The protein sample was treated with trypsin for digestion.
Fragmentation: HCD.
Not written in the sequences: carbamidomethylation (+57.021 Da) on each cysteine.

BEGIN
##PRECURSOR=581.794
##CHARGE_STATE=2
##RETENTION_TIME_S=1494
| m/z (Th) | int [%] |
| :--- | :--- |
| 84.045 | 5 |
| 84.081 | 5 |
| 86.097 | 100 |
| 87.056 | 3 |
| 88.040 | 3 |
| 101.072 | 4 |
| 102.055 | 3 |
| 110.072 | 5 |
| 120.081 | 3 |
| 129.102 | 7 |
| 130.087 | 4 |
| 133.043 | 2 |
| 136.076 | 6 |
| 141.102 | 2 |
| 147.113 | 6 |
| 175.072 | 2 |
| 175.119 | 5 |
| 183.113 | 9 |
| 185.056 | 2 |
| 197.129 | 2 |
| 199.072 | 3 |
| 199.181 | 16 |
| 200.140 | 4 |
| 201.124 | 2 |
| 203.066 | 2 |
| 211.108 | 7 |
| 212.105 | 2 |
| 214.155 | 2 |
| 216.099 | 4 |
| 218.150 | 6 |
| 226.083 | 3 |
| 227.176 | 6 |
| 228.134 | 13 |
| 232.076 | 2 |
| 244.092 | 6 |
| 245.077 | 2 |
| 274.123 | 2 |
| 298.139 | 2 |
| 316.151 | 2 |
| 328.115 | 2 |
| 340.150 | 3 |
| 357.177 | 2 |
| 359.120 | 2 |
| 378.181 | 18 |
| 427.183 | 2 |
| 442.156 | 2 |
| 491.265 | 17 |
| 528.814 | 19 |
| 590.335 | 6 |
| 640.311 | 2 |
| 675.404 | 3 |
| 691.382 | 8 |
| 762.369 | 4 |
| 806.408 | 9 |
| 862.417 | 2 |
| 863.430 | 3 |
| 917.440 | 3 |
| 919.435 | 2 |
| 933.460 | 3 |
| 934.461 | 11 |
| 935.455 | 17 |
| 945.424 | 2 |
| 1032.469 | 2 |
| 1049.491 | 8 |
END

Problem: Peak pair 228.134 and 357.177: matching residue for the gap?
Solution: The residue mass of glutamate (E) is 129.043, which matches the gap of 129.043.

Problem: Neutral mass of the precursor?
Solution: M = (m/z − 1.00728) × 2 = 1161.573 Da.

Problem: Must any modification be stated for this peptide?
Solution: Negative.

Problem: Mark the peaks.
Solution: 147.113 = y1; 218.150 = y2; 378.181 = y3; 491.265 = y4; 590.335 = y5; 691.382 = y6; 806.408 = y7; 935.455 = y8; 1049.491 = y9; 228.134 = b2; 357.177 = b3; 129.102 = y1-18; 130.087 = y1-17; 201.124 = y2-17; 917.440 = y8-18; 1032.469 = y9-17; 211.108 = b2-17; 340.150 = b3-17; 200.140 = a2; 216.099 = internal-NE-28; 226.083 = internal-NE-18; 232.076 = internal-CA; 244.092 = internal-NE; 245.077 = internal-ED; 274.123 = internal-IC; 298.139 = internal-DTV-18; 316.151 = internal-DTV; 359.120 = internal-NED; 84.045 = imm(E-18); 84.081 = imm(K-17); 86.097 = imm(L/I); 87.056 = imm(N); 88.040 = imm(D); 102.055 = imm(E); 133.043 = imm(C(cam))

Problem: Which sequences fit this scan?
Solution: INEDTVICAK 99%

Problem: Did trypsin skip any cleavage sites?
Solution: Missed cleavages: none.

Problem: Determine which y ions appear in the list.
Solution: y1, y2, y3, y4, y5, y6, y7, y8 and y9.

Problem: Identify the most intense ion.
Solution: m/z 86.097 = imm(L/I); the immonium ion of leucine or isoleucine.